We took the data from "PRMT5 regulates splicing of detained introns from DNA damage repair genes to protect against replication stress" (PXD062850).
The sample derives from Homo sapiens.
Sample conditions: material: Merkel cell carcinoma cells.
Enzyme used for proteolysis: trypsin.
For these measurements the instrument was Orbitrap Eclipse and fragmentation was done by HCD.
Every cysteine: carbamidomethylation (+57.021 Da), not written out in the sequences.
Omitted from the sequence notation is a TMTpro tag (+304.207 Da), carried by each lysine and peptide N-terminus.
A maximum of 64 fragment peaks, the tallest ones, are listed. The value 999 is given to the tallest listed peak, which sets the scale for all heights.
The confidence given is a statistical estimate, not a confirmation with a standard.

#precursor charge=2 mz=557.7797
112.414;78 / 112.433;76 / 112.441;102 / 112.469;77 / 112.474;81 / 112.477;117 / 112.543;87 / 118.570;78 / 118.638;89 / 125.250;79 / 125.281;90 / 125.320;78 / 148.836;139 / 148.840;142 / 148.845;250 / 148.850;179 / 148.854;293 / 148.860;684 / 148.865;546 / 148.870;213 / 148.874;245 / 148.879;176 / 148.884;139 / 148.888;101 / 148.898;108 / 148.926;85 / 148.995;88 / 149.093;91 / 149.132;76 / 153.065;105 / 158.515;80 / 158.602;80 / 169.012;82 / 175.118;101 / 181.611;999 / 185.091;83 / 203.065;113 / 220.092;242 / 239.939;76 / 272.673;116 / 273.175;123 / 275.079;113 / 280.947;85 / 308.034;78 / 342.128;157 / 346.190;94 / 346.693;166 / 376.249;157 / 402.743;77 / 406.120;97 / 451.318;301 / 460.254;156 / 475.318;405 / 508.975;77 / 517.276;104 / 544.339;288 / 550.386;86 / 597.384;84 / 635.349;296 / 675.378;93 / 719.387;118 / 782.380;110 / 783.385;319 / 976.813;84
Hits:
#1 AVCM(+15.99)LSN [0.65]
Observed mass: 1113.545 Da
Assigned peaks:
m/z 475.32: b2
m/z 635.35: b3
m/z 220.09: y2
m/z 376.25: b1
m/z 203.07: y2-NH3
m/z 782.38: b4